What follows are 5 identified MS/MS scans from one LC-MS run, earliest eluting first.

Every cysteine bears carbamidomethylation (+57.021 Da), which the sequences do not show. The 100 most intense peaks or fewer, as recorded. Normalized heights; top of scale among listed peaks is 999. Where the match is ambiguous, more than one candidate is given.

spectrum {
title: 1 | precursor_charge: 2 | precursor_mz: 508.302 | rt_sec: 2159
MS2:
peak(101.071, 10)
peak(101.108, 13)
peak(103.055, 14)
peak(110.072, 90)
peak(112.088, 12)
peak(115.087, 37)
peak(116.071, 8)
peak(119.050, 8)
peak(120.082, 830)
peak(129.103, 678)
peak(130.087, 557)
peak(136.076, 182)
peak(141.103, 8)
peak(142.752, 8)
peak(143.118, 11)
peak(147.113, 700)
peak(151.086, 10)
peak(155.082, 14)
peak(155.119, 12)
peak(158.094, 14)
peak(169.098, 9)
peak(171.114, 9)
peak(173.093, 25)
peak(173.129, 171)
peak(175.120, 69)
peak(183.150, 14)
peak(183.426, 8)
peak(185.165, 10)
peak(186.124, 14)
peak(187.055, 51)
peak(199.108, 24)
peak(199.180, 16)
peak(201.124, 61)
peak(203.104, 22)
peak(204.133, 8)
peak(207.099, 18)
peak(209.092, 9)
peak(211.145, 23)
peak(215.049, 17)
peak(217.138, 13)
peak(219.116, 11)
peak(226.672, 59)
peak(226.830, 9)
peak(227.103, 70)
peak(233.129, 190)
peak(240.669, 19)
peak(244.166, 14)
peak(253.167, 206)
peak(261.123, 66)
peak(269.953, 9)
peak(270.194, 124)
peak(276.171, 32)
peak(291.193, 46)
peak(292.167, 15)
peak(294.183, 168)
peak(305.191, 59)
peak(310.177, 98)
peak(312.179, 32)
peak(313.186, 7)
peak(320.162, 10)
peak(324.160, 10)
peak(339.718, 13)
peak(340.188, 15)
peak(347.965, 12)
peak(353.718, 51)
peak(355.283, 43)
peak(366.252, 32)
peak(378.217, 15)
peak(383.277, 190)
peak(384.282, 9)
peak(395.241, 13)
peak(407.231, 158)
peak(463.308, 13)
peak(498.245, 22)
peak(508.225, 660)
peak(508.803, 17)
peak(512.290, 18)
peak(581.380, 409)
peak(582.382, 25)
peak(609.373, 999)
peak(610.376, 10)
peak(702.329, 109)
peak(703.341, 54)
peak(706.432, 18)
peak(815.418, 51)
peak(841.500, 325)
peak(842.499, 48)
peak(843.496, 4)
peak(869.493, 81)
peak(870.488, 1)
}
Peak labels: {"101.11": "immonium K", "112.09": "immonium R-17", "129.10": "y(1)-18", "130.09": "y(1)-17", "136.08": "immonium Y", "147.11": "y(1)", "183.15": "int(LP-28)", "199.11": "int(PE-28)", "209.09": "int(PE-18)", "211.15": "int(LP)", "227.10": "int(PE)", "233.13": "int(PY-28)", "240.67": "b(4)^2+", "253.17": "b(2)-17", "261.12": "int(PY)", "270.19": "b(2)", "292.17": "y(2)-18", "305.19": "b(5)^2+", "310.18": "y(2)", "324.16": "int(PEP)", "340.19": "int(LPE)", "353.72": "b(6)^2+", "355.28": "a(3)", "366.25": "b(3)-17", "383.28": "b(3)", "384.28": "b(3) isotope", "407.23": "y(3)", "463.31": "b(4)-17", "581.38": "a(5)", "582.38": "a(5) isotope", "609.37": "b(5)", "610.38": "b(5) isotope", "706.43": "b(6)", "841.50": "a(7)", "842.50": "a(7) isotope", "843.50": "a(7) 2nd isotope", "869.49": "b(7)"}
Best hit: LRLPEPYK 99%

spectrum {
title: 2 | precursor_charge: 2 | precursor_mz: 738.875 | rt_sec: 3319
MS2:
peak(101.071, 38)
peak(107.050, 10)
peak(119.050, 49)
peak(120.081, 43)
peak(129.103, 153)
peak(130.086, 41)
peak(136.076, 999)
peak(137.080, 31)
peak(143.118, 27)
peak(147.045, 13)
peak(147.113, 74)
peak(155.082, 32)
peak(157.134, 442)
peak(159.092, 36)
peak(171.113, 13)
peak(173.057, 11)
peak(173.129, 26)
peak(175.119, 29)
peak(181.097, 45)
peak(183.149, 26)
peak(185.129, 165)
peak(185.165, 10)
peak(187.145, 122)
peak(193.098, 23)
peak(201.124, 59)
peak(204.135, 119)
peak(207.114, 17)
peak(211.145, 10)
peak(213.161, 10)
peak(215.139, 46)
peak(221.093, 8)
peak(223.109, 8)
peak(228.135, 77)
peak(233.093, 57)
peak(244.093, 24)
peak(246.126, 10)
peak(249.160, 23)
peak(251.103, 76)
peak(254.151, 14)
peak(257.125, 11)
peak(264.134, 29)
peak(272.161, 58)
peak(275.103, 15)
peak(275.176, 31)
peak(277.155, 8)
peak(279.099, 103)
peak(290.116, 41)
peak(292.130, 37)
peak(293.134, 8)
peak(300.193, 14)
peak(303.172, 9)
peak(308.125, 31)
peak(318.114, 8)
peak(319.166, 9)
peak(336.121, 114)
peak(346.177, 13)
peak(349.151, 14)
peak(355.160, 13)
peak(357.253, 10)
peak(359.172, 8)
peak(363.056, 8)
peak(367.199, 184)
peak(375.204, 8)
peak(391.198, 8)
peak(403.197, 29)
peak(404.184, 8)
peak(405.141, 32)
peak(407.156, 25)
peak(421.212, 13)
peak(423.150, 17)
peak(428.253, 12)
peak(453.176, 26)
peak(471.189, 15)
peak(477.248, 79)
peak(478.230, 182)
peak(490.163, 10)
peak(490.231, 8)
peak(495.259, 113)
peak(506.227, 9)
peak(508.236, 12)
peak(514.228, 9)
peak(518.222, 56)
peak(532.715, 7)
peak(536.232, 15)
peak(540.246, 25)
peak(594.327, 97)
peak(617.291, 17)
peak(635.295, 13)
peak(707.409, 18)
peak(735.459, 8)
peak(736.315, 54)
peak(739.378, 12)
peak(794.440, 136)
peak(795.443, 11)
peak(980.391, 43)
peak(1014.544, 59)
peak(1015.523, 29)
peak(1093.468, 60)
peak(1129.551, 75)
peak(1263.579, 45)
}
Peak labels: {"101.07": "immonium Q", "129.10": "y(1)-18", "130.09": "y(1)-17", "136.08": "immonium Y", "137.08": "immonium Y isotope", "147.11": "y(1)", "157.13": "a(2)", "173.06": "int(DG)", "173.13": "int(SL-28)", "185.13": "b(2)", "185.17": "int(LV-28)", "193.10": "int(GY-28)", "201.12": "int(SL)", "204.14": "y(2)", "213.16": "int(LV)", "221.09": "int(GY)", "223.11": "int(YS-28)", "228.14": "int(VQ)", "233.09": "int(YS-18)", "249.16": "int(LY-28)", "251.10": "int(YS)", "264.13": "int(QY-28)", "277.16": "int(LY)", "279.10": "int(YD)", "290.12": "int(GYS-18)", "292.13": "int(QY)", "293.13": "int(QY) isotope", "300.19": "int(SLV)", "308.13": "int(GYS)", "336.12": "int(YDG)", "349.15": "int(QYG)", "367.20": "y(3)", "391.20": "int(VQY)", "421.21": "int(GYSL)", "423.15": "int(DGYS)", "428.25": "int(SLVQ)", "477.25": "y(4)-18", "478.23": "y(4)-17", "495.26": "y(4)", "594.33": "y(5)", "707.41": "y(6)", "794.44": "y(7)", "795.44": "y(7) isotope", "1129.55": "y(10)"}
Best hit: ALYDGYSLVQYGK 99%

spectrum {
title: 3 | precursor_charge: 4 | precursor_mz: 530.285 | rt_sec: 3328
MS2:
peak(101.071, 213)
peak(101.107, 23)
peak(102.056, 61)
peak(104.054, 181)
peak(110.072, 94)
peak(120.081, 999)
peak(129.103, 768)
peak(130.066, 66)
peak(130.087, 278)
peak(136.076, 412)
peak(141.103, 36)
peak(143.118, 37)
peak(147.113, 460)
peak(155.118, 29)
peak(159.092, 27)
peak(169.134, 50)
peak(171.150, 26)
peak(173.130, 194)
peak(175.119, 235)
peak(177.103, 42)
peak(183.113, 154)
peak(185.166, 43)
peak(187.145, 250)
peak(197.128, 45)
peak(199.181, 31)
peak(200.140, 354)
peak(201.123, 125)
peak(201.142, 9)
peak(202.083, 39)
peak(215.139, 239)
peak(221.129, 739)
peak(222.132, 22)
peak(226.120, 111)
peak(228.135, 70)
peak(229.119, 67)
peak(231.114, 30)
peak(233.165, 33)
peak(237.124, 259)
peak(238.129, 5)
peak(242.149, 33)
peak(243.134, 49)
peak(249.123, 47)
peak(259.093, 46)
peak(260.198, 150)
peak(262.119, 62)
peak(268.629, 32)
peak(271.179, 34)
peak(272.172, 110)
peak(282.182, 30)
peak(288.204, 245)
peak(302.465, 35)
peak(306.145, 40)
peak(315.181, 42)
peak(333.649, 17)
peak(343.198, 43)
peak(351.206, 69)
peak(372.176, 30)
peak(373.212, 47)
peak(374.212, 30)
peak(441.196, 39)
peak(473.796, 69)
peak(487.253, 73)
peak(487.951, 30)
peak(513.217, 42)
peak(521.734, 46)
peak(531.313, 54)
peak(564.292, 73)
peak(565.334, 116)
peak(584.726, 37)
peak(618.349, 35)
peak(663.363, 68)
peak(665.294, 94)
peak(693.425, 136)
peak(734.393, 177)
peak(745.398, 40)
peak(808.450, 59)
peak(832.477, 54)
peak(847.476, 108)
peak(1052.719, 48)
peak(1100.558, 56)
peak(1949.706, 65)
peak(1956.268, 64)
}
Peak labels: {"101.11": "immonium K", "102.06": "immonium E", "120.08": "immonium F", "129.10": "y(1)-18", "130.09": "y(1)-17", "136.08": "immonium Y", "147.11": "y(1)", "221.13": "a(2)", "222.13": "a(2) isotope", "231.11": "b(2)-18", "249.12": "b(2)", "260.20": "y(2)", "306.15": "int(GFT)", "343.20": "int(DKV)", "565.33": "y(5)", "693.43": "y(6)", "808.45": "y(7)", "1100.56": "y(9)"}
Best hit: TFNIDKVTVEYDKGFTLK 90%

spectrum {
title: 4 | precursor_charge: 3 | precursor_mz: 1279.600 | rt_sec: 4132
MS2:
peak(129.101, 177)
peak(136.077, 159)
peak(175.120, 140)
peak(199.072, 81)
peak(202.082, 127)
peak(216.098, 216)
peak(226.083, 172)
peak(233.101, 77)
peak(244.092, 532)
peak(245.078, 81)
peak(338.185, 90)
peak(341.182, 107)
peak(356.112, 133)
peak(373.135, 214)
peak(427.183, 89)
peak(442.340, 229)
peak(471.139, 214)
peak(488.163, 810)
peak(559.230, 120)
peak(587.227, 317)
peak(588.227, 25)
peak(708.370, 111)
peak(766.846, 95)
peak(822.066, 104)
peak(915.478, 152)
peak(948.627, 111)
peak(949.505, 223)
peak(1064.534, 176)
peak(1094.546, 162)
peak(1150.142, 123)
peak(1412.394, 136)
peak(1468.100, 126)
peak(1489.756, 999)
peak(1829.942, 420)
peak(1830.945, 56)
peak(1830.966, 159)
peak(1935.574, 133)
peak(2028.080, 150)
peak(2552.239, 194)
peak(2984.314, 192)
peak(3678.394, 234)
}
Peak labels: {"136.08": "immonium Y", "175.12": "y(1)", "202.08": "int(SN)", "216.10": "a(2)", "226.08": "b(2)-18", "244.09": "b(2)", "245.08": "int(ED)", "338.19": "y(2)", "341.18": "int(PDK)", "356.11": "b(3)-17", "373.14": "b(3)", "471.14": "b(4)-17", "488.16": "b(4)", "587.23": "b(5)", "588.23": "b(5) isotope", "708.37": "y(5)", "915.48": "y(15)^2+", "949.51": "y(7)", "1064.53": "y(8)", "1489.76": "y(12)", "1829.94": "y(15)", "1830.95": "y(15) isotope"}
Best hit: NEEDVISNYTIYSYNSDPDKPNTLDQIEQIYR 90%

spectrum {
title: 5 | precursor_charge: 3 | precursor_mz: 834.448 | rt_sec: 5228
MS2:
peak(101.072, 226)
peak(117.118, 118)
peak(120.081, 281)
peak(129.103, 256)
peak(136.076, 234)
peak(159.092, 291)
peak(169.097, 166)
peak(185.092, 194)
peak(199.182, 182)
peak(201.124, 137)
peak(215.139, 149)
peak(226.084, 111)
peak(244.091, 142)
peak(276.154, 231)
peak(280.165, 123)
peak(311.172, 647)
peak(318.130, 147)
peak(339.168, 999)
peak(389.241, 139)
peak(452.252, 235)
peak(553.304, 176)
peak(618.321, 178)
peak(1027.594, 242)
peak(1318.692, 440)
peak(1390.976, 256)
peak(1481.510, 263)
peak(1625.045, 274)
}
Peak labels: {"101.07": "immonium Q", "129.10": "y(1)-18", "136.08": "immonium Y", "185.09": "int(PS)", "201.12": "int(TV)", "215.14": "int(LT)", "226.08": "b(2)", "276.15": "y(2)", "311.17": "a(3)", "318.13": "int(TDT)", "339.17": "b(3)", "389.24": "y(3)", "452.25": "b(4)", "553.30": "b(5)", "1318.69": "y(12)"}
Best hit: (pyro)-QNILTTVTDTLPSAAQYQAILEK 90%

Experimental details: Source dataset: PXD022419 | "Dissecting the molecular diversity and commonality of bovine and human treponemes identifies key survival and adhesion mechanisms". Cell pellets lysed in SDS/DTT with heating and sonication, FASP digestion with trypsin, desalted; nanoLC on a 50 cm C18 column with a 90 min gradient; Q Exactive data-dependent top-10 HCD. Conditions of this sample: material: cell pellet. Cleavage enzyme: trypsin. Which instrument? Q Exactive.